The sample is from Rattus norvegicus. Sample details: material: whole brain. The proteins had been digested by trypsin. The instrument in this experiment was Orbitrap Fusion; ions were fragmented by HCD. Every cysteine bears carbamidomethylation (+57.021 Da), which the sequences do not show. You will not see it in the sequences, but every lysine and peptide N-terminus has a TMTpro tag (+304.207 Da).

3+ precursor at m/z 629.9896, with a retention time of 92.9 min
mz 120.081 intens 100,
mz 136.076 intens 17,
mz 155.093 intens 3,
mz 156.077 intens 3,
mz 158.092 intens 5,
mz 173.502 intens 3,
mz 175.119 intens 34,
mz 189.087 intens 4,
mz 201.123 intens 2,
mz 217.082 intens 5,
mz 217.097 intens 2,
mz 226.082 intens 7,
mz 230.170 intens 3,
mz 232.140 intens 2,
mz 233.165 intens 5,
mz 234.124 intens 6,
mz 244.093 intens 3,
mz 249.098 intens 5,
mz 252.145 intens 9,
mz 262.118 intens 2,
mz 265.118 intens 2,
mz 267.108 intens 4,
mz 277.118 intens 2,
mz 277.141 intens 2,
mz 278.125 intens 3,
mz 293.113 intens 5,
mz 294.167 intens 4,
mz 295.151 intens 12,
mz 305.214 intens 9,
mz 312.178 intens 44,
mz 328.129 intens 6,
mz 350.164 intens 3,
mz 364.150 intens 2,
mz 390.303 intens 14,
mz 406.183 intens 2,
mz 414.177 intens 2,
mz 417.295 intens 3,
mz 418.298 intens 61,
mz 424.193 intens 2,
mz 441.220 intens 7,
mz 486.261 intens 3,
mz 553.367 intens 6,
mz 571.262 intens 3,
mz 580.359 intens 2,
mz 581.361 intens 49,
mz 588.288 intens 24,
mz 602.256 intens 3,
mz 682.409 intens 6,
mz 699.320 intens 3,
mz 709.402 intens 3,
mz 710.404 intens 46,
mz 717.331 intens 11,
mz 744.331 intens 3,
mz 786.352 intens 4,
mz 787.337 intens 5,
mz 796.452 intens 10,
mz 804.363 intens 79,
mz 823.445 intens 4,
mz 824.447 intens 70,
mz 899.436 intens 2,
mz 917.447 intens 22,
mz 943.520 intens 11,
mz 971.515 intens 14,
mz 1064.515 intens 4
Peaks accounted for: 175.119 (y1 +R), 312.178 (y2 +H), 441.220 (y3 +E), 588.288 (y4 +F), 717.331 (y5 +E), 804.363 (y6 +S), 917.447 (y7 +I), 1064.515 (y8 +F), 418.298 (b1 +L), 581.361 (b2 +Y), 710.404 (b3 +E), 824.447 (b4 +N), 971.515 (b5 +F), 158.092 (y1-NH3), 294.167 (y2-H2O), 295.151 (y2-NH3), 424.193 (y3-NH3), 571.262 (y4-NH3), 699.320 (y5-H2O), 350.164 (y5-H2O²⁺), 786.352 (y6-H2O), 787.337 (y6-NH3), 899.436 (y7-H2O), 390.303 (a1), 553.367 (a2), 682.409 (a3), 796.452 (a4), 943.520 (a5), 189.087 (int SE-CO), 201.123 (int IS), 217.082 (int SE), 226.082 (int EN-H2O), 234.124 (int NF-CO), 244.093 (int EN), 249.098 (int EH-H2O), 262.118 (int NF), 265.118 (int YE-CO), 267.108 (int EH), 277.118 (int EF), 293.113 (int YE), 364.150 (int SEF), 414.177 (int FEH), 120.081 (immonium F), 136.076 (immonium Y), 305.214 (cleaved tag)
Best candidate: LYENFISEFEHR, probability 99%
Mods: only the fixed ones
Calculated monoisotopic mass: 1886.9488 Da
Error: -0.9 ppm
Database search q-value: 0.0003
Protein: 26S proteasome non-ATPase regulatory subunit 13 (Psmd13, B0BN93)
Position in protein: 59-70
Taxon: Rattus norvegicus
Measured neutral mass: 1886.947 Da